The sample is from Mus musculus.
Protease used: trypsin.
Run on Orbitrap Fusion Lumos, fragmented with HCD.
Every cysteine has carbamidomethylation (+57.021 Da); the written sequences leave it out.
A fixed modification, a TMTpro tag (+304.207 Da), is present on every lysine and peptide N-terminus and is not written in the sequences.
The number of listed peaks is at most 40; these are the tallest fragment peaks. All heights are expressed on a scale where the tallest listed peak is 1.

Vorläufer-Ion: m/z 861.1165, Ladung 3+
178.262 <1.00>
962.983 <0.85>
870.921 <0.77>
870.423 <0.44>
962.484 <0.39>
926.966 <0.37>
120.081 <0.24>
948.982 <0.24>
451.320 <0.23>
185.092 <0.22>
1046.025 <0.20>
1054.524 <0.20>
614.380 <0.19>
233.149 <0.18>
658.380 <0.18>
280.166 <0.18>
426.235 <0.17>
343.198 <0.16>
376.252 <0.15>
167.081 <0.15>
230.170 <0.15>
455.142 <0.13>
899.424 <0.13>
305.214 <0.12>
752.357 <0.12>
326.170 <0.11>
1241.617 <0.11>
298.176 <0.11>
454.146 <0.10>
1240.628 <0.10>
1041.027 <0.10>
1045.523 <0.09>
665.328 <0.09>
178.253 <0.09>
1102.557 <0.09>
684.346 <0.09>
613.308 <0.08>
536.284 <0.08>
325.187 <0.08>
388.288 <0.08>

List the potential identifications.
  ACESFLLDNRNDLAPSLQTL | 0.99

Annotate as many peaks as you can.
233.149 -> y2, 658.380 -> y6, 376.252 -> b1, 536.284 -> b2, 665.328 -> b3, 752.357 -> b4, 899.424 -> b5, 1240.628 -> b8, 870.423 -> b12++, 926.966 -> b13++, 962.484 -> b14++, 1054.524 -> b16++, 343.198 -> y3-H2O, 1045.523 -> b16-H2O++, 1046.025 -> b16-NH3++, 1102.557 -> b17-NH3++, 280.166 -> internal-PSL-H2O, 298.176 -> internal-PSL, 426.235 -> internal-PSLQ, 120.081 -> immonium F, 305.214 -> cleaved tag, 870.921 -> b12++ isotope, 962.983 -> b14++ isotope

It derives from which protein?
Acyl-coenzyme A thioesterase 11 (Acot11, Q8VHQ9), residues 575 to 594.

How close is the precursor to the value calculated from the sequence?
The theoretical value, m/z 861.1132, yields a relative error of +3.8 ppm.

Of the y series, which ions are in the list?
y2 and y6.

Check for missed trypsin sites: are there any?
1: after R10.